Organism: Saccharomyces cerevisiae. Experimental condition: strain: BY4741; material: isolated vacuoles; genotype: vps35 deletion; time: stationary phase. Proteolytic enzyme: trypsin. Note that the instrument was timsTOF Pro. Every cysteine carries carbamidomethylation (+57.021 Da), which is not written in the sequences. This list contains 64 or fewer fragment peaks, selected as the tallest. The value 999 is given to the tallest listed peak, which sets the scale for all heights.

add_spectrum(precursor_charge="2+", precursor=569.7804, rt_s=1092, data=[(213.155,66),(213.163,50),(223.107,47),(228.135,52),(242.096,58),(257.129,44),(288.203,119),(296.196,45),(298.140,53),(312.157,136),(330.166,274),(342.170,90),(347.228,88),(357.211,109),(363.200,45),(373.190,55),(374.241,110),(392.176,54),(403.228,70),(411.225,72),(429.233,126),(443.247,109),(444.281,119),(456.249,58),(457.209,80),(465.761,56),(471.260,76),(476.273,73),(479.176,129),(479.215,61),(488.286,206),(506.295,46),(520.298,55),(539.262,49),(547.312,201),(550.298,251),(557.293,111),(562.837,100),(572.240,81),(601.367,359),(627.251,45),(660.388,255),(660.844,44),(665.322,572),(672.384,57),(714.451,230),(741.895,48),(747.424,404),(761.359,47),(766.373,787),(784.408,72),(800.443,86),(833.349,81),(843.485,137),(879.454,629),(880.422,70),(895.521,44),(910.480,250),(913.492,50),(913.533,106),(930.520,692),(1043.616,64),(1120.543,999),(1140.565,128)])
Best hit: QMLTDFDIR
Confidence: very high, 99%
Competing matches: none found
PTMs: none
Molecular formula: C49H79N13O16S
Calculated monoisotopic mass: 1137.5488 Da
Precursor neutral mass: 1137.546 Da
Order taken from the database: Q1-M2, I8-R9
Marked peaks: y2 = 288.203; y3 = 403.228; y4 = 550.298; y5 = 665.322; y6 = 766.373; y7 = 879.454; b3 = 373.190; b2-H2O = 242.096; b4-NH3 = 457.209; b5-NH3 = 572.240; b7-H2O = 833.349; int LTD-H2O = 312.157; int LTD = 330.166; int TDFD = 479.176